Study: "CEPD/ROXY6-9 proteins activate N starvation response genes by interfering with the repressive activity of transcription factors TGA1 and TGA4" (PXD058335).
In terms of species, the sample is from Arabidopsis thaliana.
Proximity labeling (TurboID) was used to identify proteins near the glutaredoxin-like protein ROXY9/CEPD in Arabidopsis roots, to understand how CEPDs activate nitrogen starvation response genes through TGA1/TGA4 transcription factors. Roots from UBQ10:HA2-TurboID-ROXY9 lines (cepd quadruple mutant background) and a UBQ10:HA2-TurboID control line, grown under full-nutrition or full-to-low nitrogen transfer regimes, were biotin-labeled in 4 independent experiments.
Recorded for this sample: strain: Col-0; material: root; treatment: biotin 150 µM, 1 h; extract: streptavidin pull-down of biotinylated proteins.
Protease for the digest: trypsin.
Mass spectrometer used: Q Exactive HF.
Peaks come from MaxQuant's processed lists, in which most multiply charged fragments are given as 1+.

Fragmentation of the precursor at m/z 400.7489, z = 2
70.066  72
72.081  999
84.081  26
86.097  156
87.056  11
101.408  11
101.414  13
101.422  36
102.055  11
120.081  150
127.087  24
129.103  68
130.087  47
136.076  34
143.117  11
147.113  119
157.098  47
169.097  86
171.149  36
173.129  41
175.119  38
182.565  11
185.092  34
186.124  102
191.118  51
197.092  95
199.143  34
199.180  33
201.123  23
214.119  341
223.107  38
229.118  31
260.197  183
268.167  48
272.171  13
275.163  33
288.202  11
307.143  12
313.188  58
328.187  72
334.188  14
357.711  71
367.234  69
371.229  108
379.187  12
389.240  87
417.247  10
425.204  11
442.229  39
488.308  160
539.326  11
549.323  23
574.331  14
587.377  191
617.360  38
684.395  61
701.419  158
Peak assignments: 72.08 imm V; 84.08 imm K-NH3; 86.10 imm L/I; 87.06 imm N; 102.06 imm E; 129.10 y1-H2O; 130.09 y1-NH3; 147.11 y1; 171.15 int VV-CO; 186.12 a2; 197.09 b2-NH3; 199.14 int VV; 201.12 int VE-CO; 214.12 b2; 229.12 int VE; 260.20 y2; 313.19 b3; 328.19 int VVE; 371.23 y3-H2O; 389.24 y3; 442.23 int NVVE; 488.31 y4; 587.38 y5; 684.40 y6-NH3; 701.42 y6
Putative IDs: {"VNVVEIK": "very high"}
Precursor mass error: +3.6 ppm | Share of listed intensity explained: 74% | Bond coverage: 6 of 6 | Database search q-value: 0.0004 | Precursor neutral mass: 799.483 Da